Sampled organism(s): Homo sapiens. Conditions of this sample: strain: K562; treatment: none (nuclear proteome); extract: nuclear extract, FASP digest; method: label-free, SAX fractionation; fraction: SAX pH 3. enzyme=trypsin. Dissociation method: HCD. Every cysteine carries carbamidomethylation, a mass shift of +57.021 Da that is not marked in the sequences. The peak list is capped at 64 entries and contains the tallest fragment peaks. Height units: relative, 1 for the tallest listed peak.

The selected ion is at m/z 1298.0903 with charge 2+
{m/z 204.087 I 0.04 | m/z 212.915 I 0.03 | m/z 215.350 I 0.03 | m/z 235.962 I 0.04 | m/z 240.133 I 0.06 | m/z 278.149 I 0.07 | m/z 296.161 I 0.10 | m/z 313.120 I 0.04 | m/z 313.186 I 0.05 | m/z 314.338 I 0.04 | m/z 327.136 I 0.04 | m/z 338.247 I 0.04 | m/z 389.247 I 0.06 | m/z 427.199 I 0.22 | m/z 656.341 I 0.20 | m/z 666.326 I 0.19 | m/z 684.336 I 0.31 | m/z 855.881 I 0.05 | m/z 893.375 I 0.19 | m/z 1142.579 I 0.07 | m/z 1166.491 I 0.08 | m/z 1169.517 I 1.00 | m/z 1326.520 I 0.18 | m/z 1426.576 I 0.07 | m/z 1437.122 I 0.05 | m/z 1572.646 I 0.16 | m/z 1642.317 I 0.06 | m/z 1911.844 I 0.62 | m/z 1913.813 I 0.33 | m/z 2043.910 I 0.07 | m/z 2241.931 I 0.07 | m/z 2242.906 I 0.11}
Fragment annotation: y3 +TLR (389.247), y8 (893.375), y10 +CI (1166.491), y11 +C (1326.520), y13 +FV (1572.646), y16 +PLE (1911.844), y20^2 (1169.517), b7 (684.336), b3-H2O (240.133), b7-H2O (666.326), a7 (656.341), internal PPT-H2O (278.149), internal PPT (296.161), internal PPTM (427.199)
Proposed sequence: GSLPPTMPLEFVCCIGGCDDTLR (prob. 90%)
Calculated monoisotopic mass: 2594.1637 Da
Error: +0.9 ppm
Cleavages seen: 7 of 22
Source protein: DNA topoisomerase 3-alpha (TOP3A, Q13472)
Position in protein: 723-745
Protein's organism: Homo sapiens